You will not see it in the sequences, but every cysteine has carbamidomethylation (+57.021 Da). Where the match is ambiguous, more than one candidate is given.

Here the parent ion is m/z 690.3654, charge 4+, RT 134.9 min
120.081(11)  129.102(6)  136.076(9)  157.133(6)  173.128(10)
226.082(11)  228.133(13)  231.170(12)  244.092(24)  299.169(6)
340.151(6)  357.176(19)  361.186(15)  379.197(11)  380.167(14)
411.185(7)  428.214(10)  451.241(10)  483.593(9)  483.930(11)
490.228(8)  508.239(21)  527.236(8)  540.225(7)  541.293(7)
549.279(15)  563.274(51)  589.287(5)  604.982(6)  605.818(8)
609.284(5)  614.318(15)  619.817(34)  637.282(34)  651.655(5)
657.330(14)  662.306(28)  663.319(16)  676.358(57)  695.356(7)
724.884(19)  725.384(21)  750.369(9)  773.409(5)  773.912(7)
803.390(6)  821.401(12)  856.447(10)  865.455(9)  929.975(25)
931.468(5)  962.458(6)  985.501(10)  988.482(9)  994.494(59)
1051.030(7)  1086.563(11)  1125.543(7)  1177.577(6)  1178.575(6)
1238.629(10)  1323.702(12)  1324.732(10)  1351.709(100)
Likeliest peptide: SGNTFRPEVHLLPPPSEELALNELV
P(correct): 99%
PTMs: none | Formula: C124H196N32O39 | Mass error: -0.5 ppm | Bonds covered: 13 of 24 | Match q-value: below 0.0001 | Neutral mass: 2757.432 Da | Peptide ends: one end was not made by the enzyme
Annotation:
ion	m/z
y2	231.170
b6	663.319
b9	988.482
b10	1125.543
b10^2+	563.274
b11	1238.629
b11^2+	619.817
b12	1351.709
b12^2+	676.358
b12^3+	451.241
b13^2+	724.884
b13^3+	483.593
b14^2+	773.409
b16^2+	865.455
b17^2+	929.975
b18^2+	994.494
b19^2+	1051.030
b20^2+	1086.563
b16-H2O^2+	856.447
internal NE-H2O	226.082
internal LN	228.133
internal NE	244.092
internal ALN	299.169
internal LNE	357.176
internal PPPS	379.197
internal PPSE	411.185
internal ALNE	428.214
internal PPPSE	508.239
internal PPSEE	540.225
internal PPPSEE	637.282
F immonium	120.081
b13^3+ iso1	483.930
b13^2+ iso1	725.384
b14^2+ iso1	773.912

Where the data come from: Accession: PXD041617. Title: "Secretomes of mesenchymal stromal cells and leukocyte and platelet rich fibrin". Sample organism: Homo sapiens. For digestion, trypsin was used. Instrument: LTQ Orbitrap Elite (fragmentation by HCD).